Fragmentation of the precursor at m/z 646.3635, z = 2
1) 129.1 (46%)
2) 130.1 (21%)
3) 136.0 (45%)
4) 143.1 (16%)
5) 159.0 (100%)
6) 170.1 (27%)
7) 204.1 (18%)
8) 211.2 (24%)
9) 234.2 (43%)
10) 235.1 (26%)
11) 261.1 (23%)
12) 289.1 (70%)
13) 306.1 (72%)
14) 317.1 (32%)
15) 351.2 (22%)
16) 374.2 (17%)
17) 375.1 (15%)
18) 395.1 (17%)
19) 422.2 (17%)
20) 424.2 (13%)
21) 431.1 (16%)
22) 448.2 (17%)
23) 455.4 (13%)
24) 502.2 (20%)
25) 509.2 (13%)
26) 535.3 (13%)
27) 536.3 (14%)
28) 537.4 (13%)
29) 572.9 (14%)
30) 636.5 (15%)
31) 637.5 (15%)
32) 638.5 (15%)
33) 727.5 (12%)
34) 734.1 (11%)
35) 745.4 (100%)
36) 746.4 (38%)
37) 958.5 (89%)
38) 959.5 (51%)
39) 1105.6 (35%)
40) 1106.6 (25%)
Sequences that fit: {"WFGGVPLIAFGK": "99%"}
Mass error: -0.0 ppm; Intensity explained: 48%; Bonds covered: 8 of 11; Observed mass: 1290.712 Da; Residues the ladder does not order: P6-L7, G11-K12
Peak assignments: 204.1 = y2; 351.2 = y3; 422.2 = y4; 535.3 = y5; 745.4 = y7; 958.5 = y10; 1105.6 = y11; 448.2 = b4; 129.1 = y1-H2O; 374.2 = b3-NH3; 431.1 = b4-NH3; 306.1 = a2; 746.4 = y7 iso1; 959.5 = y10 iso1; 1106.6 = y11 iso1

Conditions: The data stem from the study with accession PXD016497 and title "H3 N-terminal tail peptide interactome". The sample was sourced from Xenopus laevis. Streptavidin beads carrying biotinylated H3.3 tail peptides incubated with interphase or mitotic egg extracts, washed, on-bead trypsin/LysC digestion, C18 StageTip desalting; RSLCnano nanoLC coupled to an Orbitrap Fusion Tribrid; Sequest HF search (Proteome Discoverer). Experimental condition: material: egg extract; extract: biotinylated H3.3 N-terminal tail peptide pull-down, streptavidin beads. The protease here was trypsin. Ions fragmented via HCD. Low-resolution MS/MS; allow 0.5 m/z on fragment masses.